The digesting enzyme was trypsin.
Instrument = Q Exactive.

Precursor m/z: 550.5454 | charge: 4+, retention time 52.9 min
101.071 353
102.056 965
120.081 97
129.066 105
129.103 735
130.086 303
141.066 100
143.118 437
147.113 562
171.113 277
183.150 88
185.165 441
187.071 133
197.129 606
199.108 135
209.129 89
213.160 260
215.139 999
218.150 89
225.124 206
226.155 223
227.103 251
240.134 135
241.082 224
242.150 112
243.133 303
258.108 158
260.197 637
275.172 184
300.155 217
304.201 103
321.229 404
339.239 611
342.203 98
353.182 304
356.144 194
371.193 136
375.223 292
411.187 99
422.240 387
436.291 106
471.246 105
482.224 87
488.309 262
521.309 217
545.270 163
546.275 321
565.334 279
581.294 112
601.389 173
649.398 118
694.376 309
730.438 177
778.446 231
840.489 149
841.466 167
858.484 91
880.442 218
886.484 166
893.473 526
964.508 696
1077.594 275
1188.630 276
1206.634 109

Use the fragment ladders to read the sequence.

The precursor m/z of 550.5454 at charge 4+ translates to a neutral mass of 2198.152 Da.

The y series is read from the C-terminus and starts from water plus a proton (19.018):
y1 147.113: +128.095 = K
y2 218.150: +71.037 = A
y3 275.172: +57.022 = G
y4 422.240: +147.068 = F
y5 521.309: +99.069 = V
y6 649.398: +128.089 = K
y7 778.446: +129.048 = E
y8 893.473: +115.027 = D
y9 964.508: +71.035 = A
y10 1077.594: +113.086 = L/I
y11 1206.634: +129.040 = E
End of the y ladder to MH+: 992.53 = unidentified residues

The b ladder begins at 1.007 (a proton) and is read from the N-terminus:
b2 226.155: +225.148 = a gap (could be K + P, in either order)
b3 339.239: +113.084 = L/I
b4 436.291: +97.052 = P
b5 565.334: +129.043 = E
b6 694.376: +129.042 = E
b 880.442: +186.066 = a gap (could be W, or A + D, or E + G, in either order)

Across the two ladders, b 880.442 to the complement of y 1206.634: 113.09 = L/I

So far the sequence reads <225.148>LPEE<186.066>LELADEKVFGAK, with masses in place of the unread parts. I and L are not distinguished.

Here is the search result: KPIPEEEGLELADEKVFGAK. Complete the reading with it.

225.148: KP, 225.148 by calculation
186.066: EG, 186.064 by calculation
Calculated mass 2198.147 Da; observed 2198.152 Da.

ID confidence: near certain, 99%
Annotated peaks:
mz,ion
102.06,imm. E
129.10,y1-H2O
964.51,y9
339.24,b3
147.11,y1
893.47,y8
321.23,b3-H2O
422.24,y4
694.38,b6
130.09,y1-NH3
565.33,b5
1188.63,y11-H2O
1077.59,y10
778.45,y7
226.16,b2
880.44,b8
300.16,internal-EGL
521.31,y5
356.14,internal-PEE
275.17,y3
649.40,y6
1206.63,y11
436.29,b4
120.08,imm. F
209.13,b2-NH3
218.15,y2
Likely co-fragmented peptide: ELQEIIDIK, charge 2, m/z 550.82; its peaks: b2 243.13, y2 260.20, b3 371.19, y3 375.22, y4 488.31, y5 601.39, y6 730.44